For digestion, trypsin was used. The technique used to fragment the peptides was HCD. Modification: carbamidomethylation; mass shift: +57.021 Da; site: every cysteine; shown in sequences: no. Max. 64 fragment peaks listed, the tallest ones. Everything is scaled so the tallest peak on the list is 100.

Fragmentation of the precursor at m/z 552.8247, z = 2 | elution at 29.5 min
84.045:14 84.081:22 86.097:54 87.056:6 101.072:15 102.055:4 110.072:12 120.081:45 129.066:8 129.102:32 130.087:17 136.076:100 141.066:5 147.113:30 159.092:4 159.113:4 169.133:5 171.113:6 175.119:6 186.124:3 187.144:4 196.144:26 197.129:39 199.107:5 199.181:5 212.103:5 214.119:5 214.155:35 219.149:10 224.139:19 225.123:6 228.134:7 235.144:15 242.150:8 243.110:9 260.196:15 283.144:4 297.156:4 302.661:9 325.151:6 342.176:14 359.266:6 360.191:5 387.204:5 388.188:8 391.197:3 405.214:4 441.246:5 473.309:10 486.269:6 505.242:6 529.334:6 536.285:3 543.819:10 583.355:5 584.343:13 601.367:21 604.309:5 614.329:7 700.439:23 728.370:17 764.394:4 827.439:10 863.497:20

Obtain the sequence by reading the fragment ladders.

Neutral mass 1103.635 Da (precursor m/z 552.8247, 2+).

y ions read from the C-terminal end; the starting point is water plus a proton (19.018):
y1 147.113: +128.095 = K
y2 260.196: +113.083 = L/I
y3 359.266: +99.070 = V
y4 473.309: +114.043 = N
y5 601.367: +128.058 = Q
y6 700.439: +99.072 = V
y7 863.497: +163.058 = Y
Last y -> MH+ (whole peptide): 241.15 = possibly L/I + Q

In the b series, reading runs from the N-terminus and begins at a proton (1.007):
b2 242.150: +241.143 = possibly L/I + Q
b3 405.214: +163.064 = Y

What the steps support is [241.143]YVQNVLK; they leave the rest open. L = Leu or Ile.

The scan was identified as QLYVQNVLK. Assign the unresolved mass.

241.143 = QL (calculated 241.143)
Peptide mass: 1103.634 Da (calculated).

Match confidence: high
Ions assigned:
84.05 → Q-NH3 immonium
84.08 → K-NH3 immonium
86.10 → L/I immonium
87.06 → N immonium
101.07 → a1
129.10 → y1-H2O
130.09 → y1-NH3
136.08 → Y immonium
147.11 → y1
186.12 → NV-CO internal
214.12 → NV internal
214.16 → a2
224.14 → b2-H2O
225.12 → b2-NH3
228.13 → VQ internal
242.15 → b2
243.11 → QN internal
260.20 → y2
342.18 → VQN internal
359.27 → y3
387.20 → b3-H2O
388.19 → b3-NH3
391.20 → YVQ internal
405.21 → b3
441.25 → VQNV internal
473.31 → y4
486.27 → b4-H2O
505.24 → YVQN internal
543.82 → prec-H2O++
584.34 → y5-NH3
601.37 → y5
614.33 → b5-H2O
700.44 → y6
728.37 → b6-H2O
827.44 → b7-H2O
863.50 → y7